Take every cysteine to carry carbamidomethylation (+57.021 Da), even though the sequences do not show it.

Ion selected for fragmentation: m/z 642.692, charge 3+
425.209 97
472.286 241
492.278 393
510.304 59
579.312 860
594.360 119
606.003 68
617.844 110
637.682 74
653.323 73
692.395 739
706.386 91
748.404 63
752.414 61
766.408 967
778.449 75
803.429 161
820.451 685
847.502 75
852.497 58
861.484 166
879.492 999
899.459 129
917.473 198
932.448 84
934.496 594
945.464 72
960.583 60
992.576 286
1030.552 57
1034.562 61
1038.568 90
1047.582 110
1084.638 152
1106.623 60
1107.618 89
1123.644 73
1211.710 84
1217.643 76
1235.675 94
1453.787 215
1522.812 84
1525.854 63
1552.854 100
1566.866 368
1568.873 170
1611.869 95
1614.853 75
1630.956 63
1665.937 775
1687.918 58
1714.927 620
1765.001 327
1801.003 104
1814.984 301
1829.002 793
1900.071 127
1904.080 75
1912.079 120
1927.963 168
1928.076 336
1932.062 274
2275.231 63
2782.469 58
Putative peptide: LSHSLVELLNQISPTFK
Match probability: 0.99
Close rivals: nothing close
Chemical formula: C88H144N22O26 | Calculated monoisotopic mass: 1925.0622 Da | Share of listed intensity explained: 47% | Cleavages seen: 8 of 16 | Protein's organism: Mus musculus | Specificity: one end was not made by the enzyme | Order not shown by the fragments: L1-S4, L5-E7, P14-K17
What each peak is:
425.209  b4
492.278  y4
579.312  y5
617.844  b11++
692.395  y6
748.404  b7-H2O
766.408  b7
803.429  y7-NH3
820.451  y7
861.484  b8-H2O
879.492  b8
917.473  y8-NH3
934.496  y8
992.576  b9
1030.552  y9-NH3
1047.582  y9
1106.623  b10
1217.643  b11-NH3

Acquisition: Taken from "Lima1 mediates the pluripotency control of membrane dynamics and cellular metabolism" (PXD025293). This one is from Mus musculus. Cleavage enzyme: trypsin. Instrument for these spectra: timsTOF Pro. Where isotope peaks gave a fragment's charge, it was converted to its singly charged m/z.